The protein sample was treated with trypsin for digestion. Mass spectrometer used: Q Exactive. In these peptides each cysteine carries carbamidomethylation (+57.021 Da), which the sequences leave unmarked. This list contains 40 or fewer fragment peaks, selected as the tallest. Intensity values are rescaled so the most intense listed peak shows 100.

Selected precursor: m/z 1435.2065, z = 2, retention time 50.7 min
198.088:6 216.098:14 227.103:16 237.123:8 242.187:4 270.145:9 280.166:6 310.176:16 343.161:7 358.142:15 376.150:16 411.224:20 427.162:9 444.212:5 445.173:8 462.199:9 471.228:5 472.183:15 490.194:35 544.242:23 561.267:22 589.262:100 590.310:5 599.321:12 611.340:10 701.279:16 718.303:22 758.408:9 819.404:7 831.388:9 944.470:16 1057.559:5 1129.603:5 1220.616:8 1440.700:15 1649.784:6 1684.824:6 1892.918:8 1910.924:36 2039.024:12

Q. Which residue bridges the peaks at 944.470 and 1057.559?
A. Difference 113.089, in line with leucine or isoleucine (L/I) (residue mass 113.084).

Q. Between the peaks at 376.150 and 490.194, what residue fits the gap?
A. Peak-to-peak difference 114.044; matches asparagine (N), residue mass 114.043.

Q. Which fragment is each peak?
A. 310.176 is y2 | 411.224 is y3 | 611.340 is y5 | 758.408 is y6 | 944.470 is y8 | 1057.559 is y9 | 1220.616 is y10 | 1440.700 is y12 | 1684.824 is y14 | 1910.924 is y16 | 2039.024 is y17 | 376.150 is b3 | 490.194 is b4 | 589.262 is b5 | 718.303 is b6 | 831.388 is b7 | 1649.784 is b14 | 1892.918 is y16-H2O | 358.142 is b3-H2O | 472.183 is b4-H2O | 701.279 is b6-NH3 | 462.199 is a4 | 561.267 is a5 | 198.088 is int. TN-H2O | 216.098 is int. TN | 227.103 is int. PE | 242.187 is int. IK | 343.161 is int. NVE | 444.212 is int. TNVE | 471.228 is int. PEMI

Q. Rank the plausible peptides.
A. [-17.0265]-QYTNVEIKPEMIGYYLGEFSITYK
ID confidence: 99%

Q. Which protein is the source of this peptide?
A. 40S ribosomal protein S19 (PF3D7_1317800, C0H5C2), residues 101 to 124.